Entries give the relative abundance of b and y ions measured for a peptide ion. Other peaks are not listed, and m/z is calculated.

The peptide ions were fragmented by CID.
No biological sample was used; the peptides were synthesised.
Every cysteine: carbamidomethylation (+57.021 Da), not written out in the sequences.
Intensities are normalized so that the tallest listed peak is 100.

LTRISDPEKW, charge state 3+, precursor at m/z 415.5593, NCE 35
205.097 6 y1
215.139 5 b2
242.666 2 b4²⁺
280.147 100 y4²⁺
286.182 4 b5²⁺
333.192 9 y2
337.661 7 y5²⁺
343.695 69 b6²⁺
371.240 4 b3
381.177 1 y6²⁺
392.222 2 b7²⁺
456.743 1 b8²⁺
462.235 5 y3
484.324 5 b4
515.769 24 y8²⁺
520.790 6 b9²⁺
559.287 69 y4
566.293 45 y9²⁺
571.356 55 b5
674.314 5 y5
686.383 32 b6
761.346 1 y6
912.479 2 b8

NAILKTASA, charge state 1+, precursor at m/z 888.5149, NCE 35
299.171 32 b3
412.255 33 b4
477.267 22 y5
540.350 16 b5
590.351 33 y6
641.398 70 b6
703.435 10 y7
712.435 99 b7
774.472 3 y8
799.467 100 b8

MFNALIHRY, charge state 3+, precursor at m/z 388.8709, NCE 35
238.124 1 y3²⁺
279.116 5 b2
294.666 2 y4²⁺
338.182 1 y2
351.208 1 y5²⁺
443.748 43 y7²⁺
475.241 6 y3
517.283 100 y8²⁺
577.280 1 b5
588.325 4 y4
701.409 1 y5